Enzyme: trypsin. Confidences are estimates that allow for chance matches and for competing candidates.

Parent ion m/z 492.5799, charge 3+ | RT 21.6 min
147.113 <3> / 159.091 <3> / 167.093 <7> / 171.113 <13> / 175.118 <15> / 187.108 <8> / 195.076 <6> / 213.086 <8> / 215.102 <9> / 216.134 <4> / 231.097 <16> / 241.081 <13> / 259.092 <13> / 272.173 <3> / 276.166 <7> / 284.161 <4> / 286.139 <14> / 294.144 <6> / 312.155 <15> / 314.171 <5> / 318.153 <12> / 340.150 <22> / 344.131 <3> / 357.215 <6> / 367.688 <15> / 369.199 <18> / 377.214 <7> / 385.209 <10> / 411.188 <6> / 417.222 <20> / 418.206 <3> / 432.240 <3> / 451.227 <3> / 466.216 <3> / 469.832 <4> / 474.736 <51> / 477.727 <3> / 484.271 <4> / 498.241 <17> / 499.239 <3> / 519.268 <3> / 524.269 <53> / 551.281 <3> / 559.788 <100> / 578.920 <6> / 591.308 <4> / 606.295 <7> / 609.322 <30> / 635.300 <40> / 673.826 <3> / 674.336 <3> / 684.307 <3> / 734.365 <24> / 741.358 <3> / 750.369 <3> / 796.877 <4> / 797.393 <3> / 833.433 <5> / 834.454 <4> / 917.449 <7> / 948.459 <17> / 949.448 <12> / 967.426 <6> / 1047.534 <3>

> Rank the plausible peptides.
{"EEVAVDVVHEH(+57.02)R": "90%"}

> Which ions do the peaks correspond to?
171.11 VA internal | 175.12 y1 | 187.11 VD-CO internal | 215.10 VD internal | 231.10 a2 | 241.08 b2-H2O | 259.09 b2 | 286.14 AVD internal | 314.17 VDV internal | 318.15 y4^2 | 340.15 b3-H2O | 367.69 y5^2 | 369.20 y2 | 385.21 VAVD internal | 411.19 b4-H2O | 417.22 y6^2 | 451.23 DVVH internal | 474.74 y7^2 | 498.24 y3 | 524.27 y8^2 | 559.79 y9^2 | 609.32 y10^2 | 635.30 y4 | 734.37 y5 | 833.43 y6 | 948.46 y7 | 1047.53 y8

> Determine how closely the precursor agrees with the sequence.
m/z (calc) = 492.5794; error = +1.0 ppm.

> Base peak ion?
The ion y9^2 accounts for m/z 559.788: the last 9 residues (AVDVVHEHR), charge 2+.

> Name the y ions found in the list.
y1, y2, y3, y4, y5, y6, y7, y8, y9 and y10.